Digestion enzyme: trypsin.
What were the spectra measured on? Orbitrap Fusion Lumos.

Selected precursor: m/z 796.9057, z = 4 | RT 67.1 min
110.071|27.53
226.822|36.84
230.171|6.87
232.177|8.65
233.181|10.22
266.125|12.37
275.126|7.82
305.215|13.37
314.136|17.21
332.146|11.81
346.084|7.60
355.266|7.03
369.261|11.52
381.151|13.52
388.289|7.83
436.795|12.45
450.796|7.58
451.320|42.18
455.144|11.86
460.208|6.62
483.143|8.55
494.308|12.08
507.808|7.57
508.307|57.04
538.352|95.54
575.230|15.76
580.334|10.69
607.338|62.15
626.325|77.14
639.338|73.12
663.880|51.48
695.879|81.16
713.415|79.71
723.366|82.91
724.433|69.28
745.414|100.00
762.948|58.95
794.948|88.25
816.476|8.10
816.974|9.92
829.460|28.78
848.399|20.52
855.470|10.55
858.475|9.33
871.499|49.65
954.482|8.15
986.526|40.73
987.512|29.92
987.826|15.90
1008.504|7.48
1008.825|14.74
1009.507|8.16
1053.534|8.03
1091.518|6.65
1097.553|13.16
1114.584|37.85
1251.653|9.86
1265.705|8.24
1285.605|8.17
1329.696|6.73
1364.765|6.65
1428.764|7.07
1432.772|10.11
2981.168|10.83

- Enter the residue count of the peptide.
  Residue count: 18.

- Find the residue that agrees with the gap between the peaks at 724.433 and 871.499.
  The gap equals 147.066 and corresponds to phenylalanine (F), which has a residue mass of 147.068.

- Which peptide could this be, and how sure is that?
  (+304.21)-K(+304.21)YDM(+15.99)DLVVC(+47.98)GHHQDFWSK(+304.21) (prob. 90%)

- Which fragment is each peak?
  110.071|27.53 Imm-H
226.822|36.84 ?
230.171|6.87 ?
232.177|8.65 ?
233.181|10.22 ?
266.125|12.37 int HQ
275.126|7.82 int HH
305.215|13.37 cleaved tag
314.136|17.21 ?
332.146|11.81 int GHH
346.084|7.60 int C(+47.98)GH
355.266|7.03 ?
369.261|11.52 b(1) 2+
381.151|13.52 int HQD
388.289|7.83 ?
436.795|12.45 ?
450.796|7.58 b(2) 2+
451.320|42.18 y(1)
455.144|11.86 ?
460.208|6.62 int GHHQ
483.143|8.55 int C(+47.98)GHH
494.308|12.08 ?
507.808|7.57 ?
508.307|57.04 b(3) 2+
538.352|95.54 y(2)
575.230|15.76 ?
580.334|10.69 ?
607.338|62.15 ?
626.325|77.14 y(7) 2+
639.338|73.12 b(5) 2+
663.880|51.48 ?
695.879|81.16 b(6) 2+
713.415|79.71 ?
723.366|82.91 y(9) 2+
724.433|69.28 y(3)
745.414|100.00 b(7) 2+
762.948|58.95 ?
794.948|88.25 b(8) 2+
816.476|8.10 ?
816.974|9.92 ?
829.460|28.78 ?
848.399|20.52 y(11) 2+
855.470|10.55 ?
858.475|9.33 ?
871.499|49.65 y(4)
954.482|8.15 ?
986.526|40.73 y(5)
987.512|29.92 ?
987.826|15.90 ?
1008.504|7.48 ?
1008.825|14.74 ?
1009.507|8.16 ?
1053.534|8.03 ?
1091.518|6.65 ?
1097.553|13.16 y(6)-NH3
1114.584|37.85 y(6)
1251.653|9.86 y(7)
1265.705|8.24 ?
1285.605|8.17 ?
1329.696|6.73 ?
1364.765|6.65 ?
1428.764|7.07 ?
1432.772|10.11 ?
2981.168|10.83 ?

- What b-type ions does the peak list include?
  b1, b2, b3, b5, b6, b7 and b8.

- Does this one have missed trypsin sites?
  1, on the C-terminal side of K1.

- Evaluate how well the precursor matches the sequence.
  Error -0.1 ppm vs. calculated m/z 796.9058.